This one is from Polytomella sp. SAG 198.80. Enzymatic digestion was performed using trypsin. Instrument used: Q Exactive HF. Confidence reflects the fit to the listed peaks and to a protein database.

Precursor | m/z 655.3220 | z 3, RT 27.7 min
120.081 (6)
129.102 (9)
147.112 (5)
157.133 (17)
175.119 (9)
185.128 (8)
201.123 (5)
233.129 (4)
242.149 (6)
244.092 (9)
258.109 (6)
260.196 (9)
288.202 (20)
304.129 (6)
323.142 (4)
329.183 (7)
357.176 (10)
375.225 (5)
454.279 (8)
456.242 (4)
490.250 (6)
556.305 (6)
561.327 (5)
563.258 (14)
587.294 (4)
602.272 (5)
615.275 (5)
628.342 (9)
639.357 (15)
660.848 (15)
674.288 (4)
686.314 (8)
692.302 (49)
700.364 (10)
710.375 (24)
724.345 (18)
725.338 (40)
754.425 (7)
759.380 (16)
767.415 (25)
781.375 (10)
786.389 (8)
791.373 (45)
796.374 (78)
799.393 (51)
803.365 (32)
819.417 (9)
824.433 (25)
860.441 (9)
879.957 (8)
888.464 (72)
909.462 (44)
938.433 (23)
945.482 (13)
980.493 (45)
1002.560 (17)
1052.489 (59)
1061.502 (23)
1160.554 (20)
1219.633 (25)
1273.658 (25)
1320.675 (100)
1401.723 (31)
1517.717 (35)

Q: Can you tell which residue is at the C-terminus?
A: Residue: arginine (R).

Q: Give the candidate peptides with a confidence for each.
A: LAGDKADQINFVEC(+57.02)DIR
Posterior probability: 99%

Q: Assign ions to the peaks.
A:
y8+: 1052.489
b8+: 799.393
y5+: 692.302
y6+: 791.373
b13+: 1401.723
y7+: 938.433
y2+: 288.202
a2+: 157.133
y4+: 563.258
b14++: 781.375
b4+: 357.176
y1+: 175.119
internal-AGD: 244.092
b2+: 185.128
a4+: 329.183
b6+: 556.305
immonium F: 120.081
b3+: 242.149
y5-H2O+: 674.288
b11++: 587.294

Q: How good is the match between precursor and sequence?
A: Calc. m/z 655.3229, error -1.4 ppm.

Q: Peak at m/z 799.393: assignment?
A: The peak at m/z 799.393 is the ion b8+, which here means the first 8 residues (LAGDKADQ), charge 1+.

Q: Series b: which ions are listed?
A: b2, b3, b4, b6, b8, b11, b13 and b14.